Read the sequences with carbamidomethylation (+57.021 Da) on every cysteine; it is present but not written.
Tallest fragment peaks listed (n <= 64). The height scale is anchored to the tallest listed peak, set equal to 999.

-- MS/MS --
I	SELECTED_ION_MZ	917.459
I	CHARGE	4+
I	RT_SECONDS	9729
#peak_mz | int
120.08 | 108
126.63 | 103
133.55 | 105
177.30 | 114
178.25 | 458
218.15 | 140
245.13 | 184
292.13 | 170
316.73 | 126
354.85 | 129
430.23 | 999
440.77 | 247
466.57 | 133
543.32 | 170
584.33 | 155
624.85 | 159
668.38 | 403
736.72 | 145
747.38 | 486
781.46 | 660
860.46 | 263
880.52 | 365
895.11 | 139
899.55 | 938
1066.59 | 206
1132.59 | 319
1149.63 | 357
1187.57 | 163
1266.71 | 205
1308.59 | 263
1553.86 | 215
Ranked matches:
#1 RVPDSLIVADTVTSVYQISQSVGCCAIGM[Oxidation]IPDAK [strong, 90%]
Calculated monoisotopic mass: 3665.8103 Da; Intensity explained: 65%; From protein: Proteasome subunit alpha type-6 (pas-1, O17586); Protein positions: 55-88; Organism: Caenorhabditis elegans; Order taken from the database: R1-L6, A9-D10, T13-V15, Y16-V22, G23-A26, G28-M29, P31-D32, A33-K34
Peak annotations: 430.23 -> y4; 781.46 -> b7; 747.38 -> y7; 668.38 -> b6; 880.52 -> b8; 1149.63 -> b11-H2O; 860.46 -> y8; 1308.59 -> y12; 440.77 -> b8++; 1553.86 -> b15; 1066.59 -> b10; 1266.71 -> b12; 292.13 -> internal YQ; 543.32 -> y5; 624.85 -> b12-H2O++; 584.33 -> b11++; 218.15 -> y2; 120.08 -> b2-NH3++

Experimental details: Sample species: Caenorhabditis elegans. Sample details: material: whole body; genotype: wild type; treatment: Pseudomonas lurida MYb11; time: 12 h post L4 (young adult); medium: peptone-free medium plates. Protein cleavage by trypsin. Run on Orbitrap Fusion Lumos, fragmented with HCD.